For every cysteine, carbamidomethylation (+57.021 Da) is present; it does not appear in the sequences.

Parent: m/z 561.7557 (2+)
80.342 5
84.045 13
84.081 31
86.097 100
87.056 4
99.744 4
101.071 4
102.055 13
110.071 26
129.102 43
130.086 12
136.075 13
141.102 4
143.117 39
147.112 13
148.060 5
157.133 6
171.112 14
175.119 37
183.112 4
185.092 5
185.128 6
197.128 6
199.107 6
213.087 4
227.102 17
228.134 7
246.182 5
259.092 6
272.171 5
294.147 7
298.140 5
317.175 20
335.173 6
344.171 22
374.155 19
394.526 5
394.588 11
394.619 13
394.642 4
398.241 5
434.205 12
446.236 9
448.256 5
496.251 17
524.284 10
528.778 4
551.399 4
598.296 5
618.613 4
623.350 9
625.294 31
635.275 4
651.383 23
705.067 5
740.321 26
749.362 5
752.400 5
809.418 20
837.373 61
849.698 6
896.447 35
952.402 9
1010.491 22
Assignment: GIDPDEAYSR - 99%
Calculated monoisotopic mass: 1121.4989 Da
Precursor error: -1.8 ppm
Share of listed intensity explained: 41%
Backbone bonds with an ion: 6 of 9
Protein match: Leukotriene A4 hydrolase (M01 family) (G4M023)
Location: 370-379
Organism: Schistosoma mansoni
Stretches of unproven order: G1-I2, A7-S9
Labelled peaks:
imm. L/I	86.097
y7	837.373
a2	143.117
y1	175.119
y5	625.294
y6	740.321
y4	496.251
b2	171.112
imm. E	102.055
imm. Y	136.075
imm. E-H2O	84.045
y8	952.402
Looks chimeric with: INSGEVYSVR (2+, m/z 562.29): b2 228.134, y4 524.284, y5 623.350, y7 809.418, y8 896.447, y9 1010.491

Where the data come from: Biological source: Schistosoma mansoni. Experimental condition: material: esophageal fragment of adult worm; time: adult, 45 days after mouse infection. The digesting enzyme was trypsin. Instrument for these spectra: Q Exactive HF.